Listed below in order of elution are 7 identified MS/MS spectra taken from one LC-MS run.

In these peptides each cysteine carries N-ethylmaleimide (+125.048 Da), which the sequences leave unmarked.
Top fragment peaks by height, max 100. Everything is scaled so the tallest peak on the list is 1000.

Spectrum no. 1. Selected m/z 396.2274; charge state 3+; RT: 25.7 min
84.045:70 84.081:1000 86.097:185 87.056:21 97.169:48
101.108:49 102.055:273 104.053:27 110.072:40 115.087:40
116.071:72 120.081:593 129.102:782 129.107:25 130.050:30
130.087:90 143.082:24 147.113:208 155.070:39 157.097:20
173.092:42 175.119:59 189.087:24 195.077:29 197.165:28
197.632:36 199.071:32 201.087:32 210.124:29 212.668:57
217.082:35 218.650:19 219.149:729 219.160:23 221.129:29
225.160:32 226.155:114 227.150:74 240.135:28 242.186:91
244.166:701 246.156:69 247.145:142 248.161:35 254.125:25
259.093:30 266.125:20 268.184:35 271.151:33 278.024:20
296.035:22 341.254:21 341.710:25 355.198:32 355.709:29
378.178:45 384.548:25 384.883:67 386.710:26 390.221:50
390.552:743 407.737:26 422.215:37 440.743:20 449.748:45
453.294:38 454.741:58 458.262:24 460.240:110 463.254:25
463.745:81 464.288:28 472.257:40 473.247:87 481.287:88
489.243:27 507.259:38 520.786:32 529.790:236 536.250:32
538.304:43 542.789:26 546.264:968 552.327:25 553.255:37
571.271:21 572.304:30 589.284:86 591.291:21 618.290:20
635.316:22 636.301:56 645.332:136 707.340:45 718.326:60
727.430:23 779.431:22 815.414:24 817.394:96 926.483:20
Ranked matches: {"KLKVEESEPK": 0.99}
Labelled peaks:
imm. E-H2O: 84.045
imm. K-NH3: 84.081
imm. L/I: 86.097
a1: 101.108
imm. E: 102.055
y1-H2O: 129.102
y1-NH3: 130.087
y1: 147.113
b2-NH3: 225.160
y2-H2O: 226.155
b2: 242.186
y2: 244.166
internal LKV: 341.254
y3-H2O: 355.198
b6-NH3^2: 355.709
precursor-H2O^3: 390.221
precursor-NH3^3: 390.552
b7^2: 407.737
y4: 460.240
b8-H2O^2: 463.254
b8-NH3^2: 463.745
b8^2: 472.257
y8^2: 473.247
b9^2: 520.786
y9^2: 529.790
y5-H2O: 571.271
y5: 589.284
y6: 718.326
b6: 727.430
y7: 817.394
b8-NH3: 926.483

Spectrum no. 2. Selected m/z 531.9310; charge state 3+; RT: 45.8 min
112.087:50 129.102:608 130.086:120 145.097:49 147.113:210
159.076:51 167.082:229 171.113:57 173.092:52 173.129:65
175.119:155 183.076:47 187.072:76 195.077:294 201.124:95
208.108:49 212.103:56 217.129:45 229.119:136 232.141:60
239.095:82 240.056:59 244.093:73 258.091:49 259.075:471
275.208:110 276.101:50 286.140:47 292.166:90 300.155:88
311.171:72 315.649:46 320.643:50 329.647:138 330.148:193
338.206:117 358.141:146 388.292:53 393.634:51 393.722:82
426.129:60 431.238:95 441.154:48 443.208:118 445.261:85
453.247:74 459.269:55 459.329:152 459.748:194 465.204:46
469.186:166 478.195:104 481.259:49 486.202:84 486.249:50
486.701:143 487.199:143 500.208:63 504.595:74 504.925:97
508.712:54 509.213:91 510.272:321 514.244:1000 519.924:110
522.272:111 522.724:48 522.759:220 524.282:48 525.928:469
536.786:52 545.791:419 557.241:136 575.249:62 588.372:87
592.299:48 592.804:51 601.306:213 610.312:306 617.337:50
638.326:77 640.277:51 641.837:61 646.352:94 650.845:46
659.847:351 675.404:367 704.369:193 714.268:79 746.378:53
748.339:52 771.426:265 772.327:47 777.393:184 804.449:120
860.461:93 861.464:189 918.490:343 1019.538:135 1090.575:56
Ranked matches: {"QM[Oxidation]VEATGGESEALKK": 0.99}
Labelled peaks:
y1-H2O: 129.102
y1-NH3: 130.086
internal AT-CO: 145.097
y1: 147.113
internal TG: 159.076
internal AT: 173.092
internal GE: 187.072
internal VE-CO: 201.124
b2-CH4SO: 212.103
internal VE: 229.119
internal GGE: 244.093
b2-H2O: 258.091
b2-NH3: 259.075
y2: 275.208
b2: 276.101
internal VEA: 300.155
b3-CH4SO: 311.171
y6^2: 338.206
b3-NH3: 358.141
y3: 388.292
y7-H2O^2: 393.722
y8^2: 431.238
y4: 459.329
y9^2: 459.748
b4-H2O: 486.202
y10^2: 510.272
precursor-H2O^3: 525.928
y11-H2O^2: 536.786
y11^2: 545.791
b5-H2O: 557.241
b5: 575.249
y5: 588.372
y12-H2O^2: 601.306
y12^2: 610.312
y13-H2O^2: 650.845
y13^2: 659.847
y6: 675.404
b8-H2O: 772.327
y7: 804.449
y8: 861.464
y9: 918.490
y10: 1019.538
y11: 1090.575

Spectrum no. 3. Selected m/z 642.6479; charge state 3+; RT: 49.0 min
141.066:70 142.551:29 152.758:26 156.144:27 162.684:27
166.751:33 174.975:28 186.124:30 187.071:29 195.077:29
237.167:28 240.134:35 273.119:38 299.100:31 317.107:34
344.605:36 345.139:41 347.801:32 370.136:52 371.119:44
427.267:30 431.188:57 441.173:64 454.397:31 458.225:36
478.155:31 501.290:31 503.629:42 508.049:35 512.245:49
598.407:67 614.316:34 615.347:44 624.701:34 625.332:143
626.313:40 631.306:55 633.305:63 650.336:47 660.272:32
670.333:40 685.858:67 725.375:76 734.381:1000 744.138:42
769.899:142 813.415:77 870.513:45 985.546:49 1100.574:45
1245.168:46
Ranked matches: {"ADNSAPAAQDDGSGAPVVRK": 0.99}
Labelled peaks:
b2: 187.071
internal APA: 240.134
a3: 273.119
internal DNS-H2O: 299.100
internal DNS: 317.107
b4-H2O: 370.136
b4-NH3: 371.119
b5-H2O: 441.173
y5: 598.407
y13^2: 650.336
y14^2: 685.858
y15-H2O^2: 725.375
y15^2: 734.381
y16^2: 769.899
y17^2: 813.415
y9: 870.513
y10: 985.546
y11: 1100.574

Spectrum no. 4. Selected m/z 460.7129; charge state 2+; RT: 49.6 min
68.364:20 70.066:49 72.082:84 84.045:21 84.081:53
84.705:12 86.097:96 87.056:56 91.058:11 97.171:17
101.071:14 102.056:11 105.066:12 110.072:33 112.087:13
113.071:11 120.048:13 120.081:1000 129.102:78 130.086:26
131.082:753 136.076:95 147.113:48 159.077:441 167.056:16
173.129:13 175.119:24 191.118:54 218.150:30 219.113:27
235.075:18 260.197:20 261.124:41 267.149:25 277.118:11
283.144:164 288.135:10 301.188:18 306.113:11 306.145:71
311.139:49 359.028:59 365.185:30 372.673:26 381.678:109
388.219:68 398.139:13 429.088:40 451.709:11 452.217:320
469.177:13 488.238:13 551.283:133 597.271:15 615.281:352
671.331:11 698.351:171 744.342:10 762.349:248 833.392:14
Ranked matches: {"SAFYSM[Oxidation]AK": 0.99}
Labelled peaks:
imm. K-NH3: 84.081
imm. F: 120.081
y1-H2O: 129.102
y1-NH3: 130.086
a2: 131.082
imm. Y: 136.076
y1: 147.113
b2: 159.077
internal AF-CO: 191.118
y2: 218.150
internal AF: 219.113
internal SM[Oxidation]: 235.075
internal FY-CO: 283.144
b3-H2O: 288.135
y3-CH4SO: 301.188
internal SM[Oxidation]A: 306.113
b3: 306.145
internal FY: 311.139
y3: 365.185
y6-H2O^2: 372.673
y6^2: 381.678
y4-CH4SO: 388.219
internal YSM[Oxidation]: 398.139
precursor-H2O^2: 451.709
y4: 452.217
internal YSM[Oxidation]A: 469.177
y5-CH4SO: 551.283
y5-H2O: 597.271
y5: 615.281
y6-CH4SO: 698.351
y6-H2O: 744.342
y6: 762.349
y7: 833.392

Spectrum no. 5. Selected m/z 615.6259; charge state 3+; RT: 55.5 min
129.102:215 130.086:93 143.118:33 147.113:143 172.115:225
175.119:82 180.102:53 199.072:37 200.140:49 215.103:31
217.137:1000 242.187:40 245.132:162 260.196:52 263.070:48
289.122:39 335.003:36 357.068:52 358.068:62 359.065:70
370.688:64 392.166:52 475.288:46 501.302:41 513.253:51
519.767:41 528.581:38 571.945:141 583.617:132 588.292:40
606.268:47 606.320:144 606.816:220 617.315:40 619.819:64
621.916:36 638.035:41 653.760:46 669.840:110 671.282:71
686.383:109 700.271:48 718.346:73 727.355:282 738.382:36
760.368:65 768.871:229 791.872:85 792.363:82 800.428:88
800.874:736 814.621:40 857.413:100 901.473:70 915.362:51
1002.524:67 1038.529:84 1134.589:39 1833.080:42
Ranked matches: {"MIM[Oxidation]DTQAHTNPNNTIK": 0.99}
Labelled peaks:
y1-H2O: 129.102
y1-NH3: 130.086
y1: 147.113
a2: 217.137
y2-H2O: 242.187
b2: 245.132
y2: 260.196
internal M[Oxidation]D: 263.070
b3: 392.166
y4: 475.288
y9^2: 519.767
y15^3: 571.945
y12^2: 669.840
y6: 686.383
y13-H2O^2: 718.346
y13^2: 727.355
y14-CH4SO^2: 768.871
y14-H2O^2: 791.872
y14-NH3^2: 792.363
y7: 800.428
y14^2: 800.874
y15^2: 857.413
y8: 901.473
y9: 1038.529

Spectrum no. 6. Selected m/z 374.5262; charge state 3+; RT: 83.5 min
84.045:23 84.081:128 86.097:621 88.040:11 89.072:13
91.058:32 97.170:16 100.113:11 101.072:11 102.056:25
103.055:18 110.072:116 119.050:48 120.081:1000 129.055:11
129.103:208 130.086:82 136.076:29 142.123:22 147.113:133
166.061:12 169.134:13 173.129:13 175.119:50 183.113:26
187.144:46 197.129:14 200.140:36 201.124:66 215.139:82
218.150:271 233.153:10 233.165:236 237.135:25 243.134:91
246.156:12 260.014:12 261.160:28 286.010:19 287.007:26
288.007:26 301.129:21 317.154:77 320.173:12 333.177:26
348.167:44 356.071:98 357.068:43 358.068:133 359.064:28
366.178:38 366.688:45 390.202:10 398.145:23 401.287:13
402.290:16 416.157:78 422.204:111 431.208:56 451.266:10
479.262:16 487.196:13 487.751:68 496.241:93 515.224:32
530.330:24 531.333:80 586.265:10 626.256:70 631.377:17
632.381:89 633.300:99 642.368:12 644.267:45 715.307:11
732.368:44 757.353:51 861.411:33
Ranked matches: {"FIEVHYDAK": 0.99}
Labelled peaks:
imm. E-H2O: 84.045
imm. K-NH3: 84.081
imm. L/I: 86.097
imm. D: 88.040
imm. E: 102.056
imm. H: 110.072
imm. F: 120.081
y1-H2O: 129.103
y1-NH3: 130.086
imm. Y: 136.076
y1: 147.113
y2-H2O: 200.140
y2-NH3: 201.124
internal IE-CO: 215.139
y2: 218.150
a2: 233.165
internal VH: 237.135
internal IE: 243.134
b2: 261.160
internal HY: 301.129
y5^2: 317.154
y3: 333.177
internal EVH-H2O: 348.167
internal EVH: 366.178
y6^2: 366.688
b3: 390.202
internal HYD: 416.157
y7-H2O^2: 422.204
y7^2: 431.208
internal IEVH: 479.262
internal HYDA: 487.196
y8^2: 487.751
y4: 496.241
internal VHYD: 515.224
y5: 633.300
y6: 732.368
y7: 861.411

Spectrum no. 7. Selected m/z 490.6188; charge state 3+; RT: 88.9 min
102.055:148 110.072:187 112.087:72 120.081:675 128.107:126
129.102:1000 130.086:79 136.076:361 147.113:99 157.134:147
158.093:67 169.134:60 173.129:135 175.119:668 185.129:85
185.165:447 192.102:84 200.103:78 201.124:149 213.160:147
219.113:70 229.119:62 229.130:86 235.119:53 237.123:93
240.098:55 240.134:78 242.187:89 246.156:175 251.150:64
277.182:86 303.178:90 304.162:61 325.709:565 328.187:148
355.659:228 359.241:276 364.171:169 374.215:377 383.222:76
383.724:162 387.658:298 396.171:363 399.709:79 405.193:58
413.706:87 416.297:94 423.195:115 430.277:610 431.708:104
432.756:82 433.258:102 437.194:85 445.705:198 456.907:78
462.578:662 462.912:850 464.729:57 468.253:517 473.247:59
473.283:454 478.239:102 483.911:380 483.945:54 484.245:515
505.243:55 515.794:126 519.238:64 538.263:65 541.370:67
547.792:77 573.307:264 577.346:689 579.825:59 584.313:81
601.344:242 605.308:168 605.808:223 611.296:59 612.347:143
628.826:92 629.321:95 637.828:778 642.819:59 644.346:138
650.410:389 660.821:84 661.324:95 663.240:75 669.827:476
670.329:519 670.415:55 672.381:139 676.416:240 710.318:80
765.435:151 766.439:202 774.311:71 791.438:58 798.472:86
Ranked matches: {"LKISVEQAQVAQR": 0.90}
Labelled peaks:
imm. E: 102.055
imm. R-NH3: 112.087
y1-NH3: 158.093
b3-H2O^2: 169.134
y1: 175.119
b2: 242.187
y2: 303.178
y3: 374.215
y4: 473.283
b5: 541.370
y5-NH3: 584.313
y5: 601.344
b6: 670.415
y6: 672.381
b7: 798.472
Likely also present: KEDRM[Oxidation]DVFALAR, 3+, precursor 489.59. Ions: y2 246.156, y3 359.241, y4 430.277, y5 577.346, y6 676.416, y7 791.438

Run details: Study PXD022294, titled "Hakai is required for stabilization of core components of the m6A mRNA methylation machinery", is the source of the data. The sample under study is from Drosophila melanogaster. Sample conditions: strain: S2R+; material: cells; genotype: control knockdown (lacZ dsRNA). Proteolysis was carried out with trypsin. Fragment spectra were generated by HCD and measured on Q Exactive Plus.